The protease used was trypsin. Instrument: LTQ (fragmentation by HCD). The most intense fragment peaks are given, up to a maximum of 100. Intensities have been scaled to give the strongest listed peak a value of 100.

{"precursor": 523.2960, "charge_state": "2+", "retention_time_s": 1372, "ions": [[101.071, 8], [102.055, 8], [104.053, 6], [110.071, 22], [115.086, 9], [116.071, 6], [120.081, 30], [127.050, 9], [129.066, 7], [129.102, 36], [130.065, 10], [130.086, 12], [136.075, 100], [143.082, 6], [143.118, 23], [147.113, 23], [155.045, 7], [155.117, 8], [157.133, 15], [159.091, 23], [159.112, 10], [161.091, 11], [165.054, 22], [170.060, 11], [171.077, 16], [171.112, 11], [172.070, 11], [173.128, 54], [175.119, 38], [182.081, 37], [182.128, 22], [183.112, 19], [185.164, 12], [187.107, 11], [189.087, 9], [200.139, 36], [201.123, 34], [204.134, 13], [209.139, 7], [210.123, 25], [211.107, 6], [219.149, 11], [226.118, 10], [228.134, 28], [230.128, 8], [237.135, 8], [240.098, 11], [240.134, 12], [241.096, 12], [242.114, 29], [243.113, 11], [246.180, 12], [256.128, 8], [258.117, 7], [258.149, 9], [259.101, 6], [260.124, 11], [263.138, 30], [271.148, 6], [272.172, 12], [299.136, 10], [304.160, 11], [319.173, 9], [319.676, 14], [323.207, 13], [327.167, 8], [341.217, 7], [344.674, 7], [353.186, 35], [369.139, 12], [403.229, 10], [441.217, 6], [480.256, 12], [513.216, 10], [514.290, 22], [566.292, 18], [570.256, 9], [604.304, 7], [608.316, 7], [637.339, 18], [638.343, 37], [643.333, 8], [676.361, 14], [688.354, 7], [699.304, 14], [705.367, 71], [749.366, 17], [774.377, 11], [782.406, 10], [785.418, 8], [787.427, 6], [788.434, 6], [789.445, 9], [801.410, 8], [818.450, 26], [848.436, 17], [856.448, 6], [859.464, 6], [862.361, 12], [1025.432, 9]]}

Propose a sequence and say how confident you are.
QVLPQGTFR, confident, 98%

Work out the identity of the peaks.
a1 101.071; Imm-F 120.081; y1 175.119; a2 200.139; b2-18 210.123; b2-17 211.107; b2 228.134; b3-18 323.207; b3 341.217; y6-17^2+ 344.674; y6^2+ 353.186; y4 480.256; prec-18^2+ 514.290; y5 608.316; y6 705.367; y7 818.450

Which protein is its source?
Vacuolar protein sorting-associated protein 51 homolog (VPS51, Q0WQ75), residues 611 to 619 (other genes whose proteins hold it: 3).

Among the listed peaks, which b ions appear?
b2 and b3.

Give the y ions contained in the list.
y1, y4, y5, y6 and y7.